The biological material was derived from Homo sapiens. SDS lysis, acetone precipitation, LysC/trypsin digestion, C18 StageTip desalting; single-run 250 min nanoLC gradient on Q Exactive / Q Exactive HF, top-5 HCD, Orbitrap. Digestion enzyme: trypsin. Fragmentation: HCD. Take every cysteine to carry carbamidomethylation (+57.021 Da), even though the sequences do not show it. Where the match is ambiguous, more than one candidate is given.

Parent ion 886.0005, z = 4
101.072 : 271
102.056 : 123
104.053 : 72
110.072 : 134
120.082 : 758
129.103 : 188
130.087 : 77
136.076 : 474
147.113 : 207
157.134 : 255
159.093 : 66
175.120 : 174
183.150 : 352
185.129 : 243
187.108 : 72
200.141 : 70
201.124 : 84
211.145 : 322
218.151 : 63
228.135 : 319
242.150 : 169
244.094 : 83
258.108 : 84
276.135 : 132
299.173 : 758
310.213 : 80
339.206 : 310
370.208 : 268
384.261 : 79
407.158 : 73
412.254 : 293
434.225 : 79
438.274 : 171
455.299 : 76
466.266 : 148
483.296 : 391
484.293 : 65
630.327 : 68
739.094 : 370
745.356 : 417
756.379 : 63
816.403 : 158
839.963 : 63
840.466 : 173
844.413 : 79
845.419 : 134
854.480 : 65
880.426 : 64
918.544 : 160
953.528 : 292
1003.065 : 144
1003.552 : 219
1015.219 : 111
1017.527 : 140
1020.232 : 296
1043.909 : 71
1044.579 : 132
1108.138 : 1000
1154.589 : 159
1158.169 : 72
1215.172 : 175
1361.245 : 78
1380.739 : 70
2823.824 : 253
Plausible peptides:
1. ALNLAPLQYQDVPLVNLANLLIHYGLHLDATK: good
Modifications: none | Elemental formula: C164H262N42O45 | Calculated monoisotopic mass: 3539.9504 Da | Intensity explained: 70% | Protein match: Tetratricopeptide repeat protein 17 (TTC17, Q96AE7) | Location: 645-676 | Taxon: Homo sapiens | Observed mass: 3539.973 Da | Order not shown by the fragments: A1-L2, P6-Q10, D11-V12, P13-L14, N16-L17, A18-L20, G25-L28, D29-T31
Marked peaks: 101.07 [Q immonium], 110.07 [H immonium], 129.10 [y1-18], 130.09 [y1-17], 136.08 [Y immonium], 147.11 [y1], 157.13 [a2], 183.15 [internal PL-28], 185.13 [b2], 200.14 [internal LN-28], 211.15 [internal PL], 228.14 [internal LN], 242.15 [internal LQ], 244.09 [internal QD], 299.17 [b3], 310.21 [internal VPL], 339.21 [internal PLQ], 384.26 [a4], 407.16 [internal YQD], 412.25 [b4], 434.23 [y4], 455.30 [a5], 466.27 [b5-17], 483.30 [b5], 630.33 [internal PLQYQ], 739.09 [y20^3], 745.36 [internal PLQYQD], 839.96 [y15^2], 854.48 [y8], 953.53 [y17^2], 1003.07 [y18^2], 1017.53 [y9], 1020.23 [y27^3], 1043.91 [y28^3], 1108.14 [y20^2], 1154.59 [y10], 1215.17 [y22^2], 1380.74 [y12]